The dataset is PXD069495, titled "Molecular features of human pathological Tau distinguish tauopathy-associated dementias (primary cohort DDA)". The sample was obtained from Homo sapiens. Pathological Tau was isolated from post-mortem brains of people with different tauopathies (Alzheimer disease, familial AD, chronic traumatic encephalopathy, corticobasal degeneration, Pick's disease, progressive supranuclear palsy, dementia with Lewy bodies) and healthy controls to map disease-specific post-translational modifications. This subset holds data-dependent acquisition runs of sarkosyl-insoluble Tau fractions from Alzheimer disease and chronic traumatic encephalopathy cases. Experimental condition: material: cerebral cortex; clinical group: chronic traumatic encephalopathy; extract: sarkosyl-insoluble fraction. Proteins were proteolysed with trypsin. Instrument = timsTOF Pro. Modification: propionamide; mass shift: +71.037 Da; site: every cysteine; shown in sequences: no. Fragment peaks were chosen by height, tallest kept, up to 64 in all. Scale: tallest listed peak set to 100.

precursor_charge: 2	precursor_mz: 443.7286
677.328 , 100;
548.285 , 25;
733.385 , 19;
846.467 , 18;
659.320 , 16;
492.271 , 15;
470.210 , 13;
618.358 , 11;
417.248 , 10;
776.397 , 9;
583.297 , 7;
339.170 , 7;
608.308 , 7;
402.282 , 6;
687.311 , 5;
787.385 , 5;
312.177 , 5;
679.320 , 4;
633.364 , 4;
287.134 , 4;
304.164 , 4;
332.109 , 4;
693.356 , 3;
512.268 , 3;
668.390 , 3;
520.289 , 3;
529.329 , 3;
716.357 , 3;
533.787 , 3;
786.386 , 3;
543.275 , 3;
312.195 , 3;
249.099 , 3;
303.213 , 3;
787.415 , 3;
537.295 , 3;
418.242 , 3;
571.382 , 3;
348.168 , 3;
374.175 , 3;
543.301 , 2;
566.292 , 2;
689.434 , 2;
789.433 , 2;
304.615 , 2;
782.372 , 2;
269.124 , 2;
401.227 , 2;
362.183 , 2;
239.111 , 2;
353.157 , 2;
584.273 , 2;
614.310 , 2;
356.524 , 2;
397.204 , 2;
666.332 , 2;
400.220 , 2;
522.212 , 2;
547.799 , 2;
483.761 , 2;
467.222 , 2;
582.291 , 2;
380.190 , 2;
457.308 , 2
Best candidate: unassigned
Neutral mass: 885.443 Da